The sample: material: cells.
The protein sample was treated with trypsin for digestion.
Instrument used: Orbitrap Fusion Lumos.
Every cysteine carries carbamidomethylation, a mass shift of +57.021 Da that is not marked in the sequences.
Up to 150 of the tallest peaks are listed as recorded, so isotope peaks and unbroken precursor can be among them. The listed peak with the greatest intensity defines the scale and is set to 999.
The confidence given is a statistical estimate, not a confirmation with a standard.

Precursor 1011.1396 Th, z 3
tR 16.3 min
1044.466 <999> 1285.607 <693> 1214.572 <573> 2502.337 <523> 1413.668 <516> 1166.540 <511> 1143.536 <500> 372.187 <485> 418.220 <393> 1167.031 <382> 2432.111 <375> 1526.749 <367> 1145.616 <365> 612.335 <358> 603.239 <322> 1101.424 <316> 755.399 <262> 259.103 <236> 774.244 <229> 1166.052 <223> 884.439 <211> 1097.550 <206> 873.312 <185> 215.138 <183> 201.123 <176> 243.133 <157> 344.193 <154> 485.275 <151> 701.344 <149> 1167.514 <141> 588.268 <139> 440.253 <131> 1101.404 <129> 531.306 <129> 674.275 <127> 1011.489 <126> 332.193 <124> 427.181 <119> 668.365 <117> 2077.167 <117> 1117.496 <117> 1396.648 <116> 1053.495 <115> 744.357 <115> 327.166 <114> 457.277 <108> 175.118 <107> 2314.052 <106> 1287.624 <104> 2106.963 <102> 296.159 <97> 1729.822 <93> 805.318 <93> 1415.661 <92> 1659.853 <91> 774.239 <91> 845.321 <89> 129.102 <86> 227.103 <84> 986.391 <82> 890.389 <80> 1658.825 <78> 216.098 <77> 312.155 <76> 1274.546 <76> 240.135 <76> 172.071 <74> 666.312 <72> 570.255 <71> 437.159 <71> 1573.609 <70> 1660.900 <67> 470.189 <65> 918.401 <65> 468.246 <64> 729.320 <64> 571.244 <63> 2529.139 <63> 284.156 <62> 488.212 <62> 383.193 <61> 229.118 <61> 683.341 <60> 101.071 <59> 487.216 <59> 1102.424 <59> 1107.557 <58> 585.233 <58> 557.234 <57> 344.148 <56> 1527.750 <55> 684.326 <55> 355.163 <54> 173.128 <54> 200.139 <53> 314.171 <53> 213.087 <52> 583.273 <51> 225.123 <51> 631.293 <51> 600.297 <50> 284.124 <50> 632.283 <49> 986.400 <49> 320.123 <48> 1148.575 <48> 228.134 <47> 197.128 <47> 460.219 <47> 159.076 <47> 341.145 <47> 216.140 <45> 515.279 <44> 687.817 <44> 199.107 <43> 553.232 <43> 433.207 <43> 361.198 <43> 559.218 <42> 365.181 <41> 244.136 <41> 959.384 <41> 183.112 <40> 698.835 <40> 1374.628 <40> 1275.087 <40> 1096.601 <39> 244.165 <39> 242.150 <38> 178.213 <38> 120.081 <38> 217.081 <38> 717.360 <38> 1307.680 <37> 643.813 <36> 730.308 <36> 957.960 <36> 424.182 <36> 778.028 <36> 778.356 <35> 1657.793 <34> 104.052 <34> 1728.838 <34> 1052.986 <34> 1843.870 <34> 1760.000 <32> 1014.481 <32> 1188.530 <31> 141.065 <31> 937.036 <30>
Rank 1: ISGNIDTPEGGFDAMLQAAVCESHIGWR, 99%
Modified residues: only the fixed ones
Molecular formula: C130H199N37O43S2
Precursor error: +0.2 ppm
Explained intensity: 50%
Backbone bonds with an ion: 23 of 27
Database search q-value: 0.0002
Precursor neutral mass: 3030.397 Da
What each peak is: 101.071 -> Q immonium | 104.052 -> M immonium | 120.081 -> F immonium | 172.071 -> internal GN | 173.128 -> a2 | 175.118 -> y1 | 183.112 -> b2-H2O | 199.107 -> internal TP | 200.139 -> internal NI-CO | 201.123 -> b2 | 217.081 -> internal DT | 227.103 -> internal PE | 228.134 -> internal NI | 229.118 -> internal ID | 240.135 -> b3-H2O | 242.150 -> internal LQ | 259.103 -> internal SGN | 284.124 -> internal PEG | 320.123 -> internal GFD | 341.145 -> internal PEGG | 344.193 -> a4 | 355.163 -> b4-NH3 | 361.198 -> y2 | 372.187 -> b4 | 418.220 -> y3 | 457.277 -> a5 | 468.246 -> b5-NH3 | 485.275 -> b5 | 488.212 -> internal PEGGF | 531.306 -> y4 | 583.273 -> b6-NH3 | 600.297 -> b6 | 603.239 -> internal PEGGFD | 668.365 -> y5 | 683.341 -> b7-H2O | 684.326 -> b7-NH3 | 701.344 -> b7 | 755.399 -> y6 | 884.439 -> y7 | 1044.466 -> y8 | 1052.986 -> y19++ | 1117.496 -> y20++ | 1143.536 -> y9 | 1214.572 -> y10 | 1285.607 -> y11 | 1374.628 -> b14 | 1396.648 -> y12-NH3 | 1413.668 -> y12 | 1526.749 -> y13 | 1527.750 -> y13 13C | 1657.793 -> y14 | 1728.838 -> y15 | 1843.870 -> y16 | 2314.052 -> y21-NH3 | 2432.111 -> y22 | 2529.139 -> y23-H2O